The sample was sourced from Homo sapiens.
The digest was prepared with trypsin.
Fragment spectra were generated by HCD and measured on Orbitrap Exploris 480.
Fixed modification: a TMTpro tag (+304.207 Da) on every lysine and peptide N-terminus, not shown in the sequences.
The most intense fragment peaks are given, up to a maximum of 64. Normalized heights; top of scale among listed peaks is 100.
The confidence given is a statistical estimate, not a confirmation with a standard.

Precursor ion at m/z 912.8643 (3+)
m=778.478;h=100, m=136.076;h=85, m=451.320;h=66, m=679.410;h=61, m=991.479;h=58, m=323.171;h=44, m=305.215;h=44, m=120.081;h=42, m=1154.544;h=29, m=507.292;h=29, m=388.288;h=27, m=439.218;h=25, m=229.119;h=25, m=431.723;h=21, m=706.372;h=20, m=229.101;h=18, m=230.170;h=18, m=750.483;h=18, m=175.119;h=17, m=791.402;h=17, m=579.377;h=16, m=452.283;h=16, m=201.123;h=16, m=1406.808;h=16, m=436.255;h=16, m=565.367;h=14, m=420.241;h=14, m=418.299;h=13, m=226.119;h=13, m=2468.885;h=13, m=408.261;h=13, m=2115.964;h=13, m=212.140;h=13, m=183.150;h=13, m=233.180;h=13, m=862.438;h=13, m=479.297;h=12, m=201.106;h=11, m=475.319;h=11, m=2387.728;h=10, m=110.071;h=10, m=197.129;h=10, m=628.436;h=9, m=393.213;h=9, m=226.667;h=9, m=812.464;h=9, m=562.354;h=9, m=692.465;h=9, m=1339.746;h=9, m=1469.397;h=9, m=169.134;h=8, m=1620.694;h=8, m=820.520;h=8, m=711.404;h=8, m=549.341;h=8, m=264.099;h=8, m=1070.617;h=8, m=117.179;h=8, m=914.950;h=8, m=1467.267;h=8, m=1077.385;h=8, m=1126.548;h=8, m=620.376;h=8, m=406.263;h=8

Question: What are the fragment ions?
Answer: 451.320 (y1) | 579.377 (y2) | 692.465 (y3) | 820.520 (y4) | 1339.746 (y8) | 452.283 (b1) | 565.367 (b2) | 679.410 (b3) | 778.478 (b4) | 562.354 (y2-NH3) | 750.483 (a4) | 323.171 (internal-PPQ) | 436.255 (internal-PPQI) | 507.292 (internal-PPQIA) | 620.376 (internal-PPQIAL) | 120.081 (immonium F) | 136.076 (immonium Y) | 305.215 (cleaved tag)

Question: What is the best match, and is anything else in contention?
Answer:
* FINVPPQIALPMYQQLQK 99%

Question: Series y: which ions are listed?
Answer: y1, y2, y3, y4 and y8.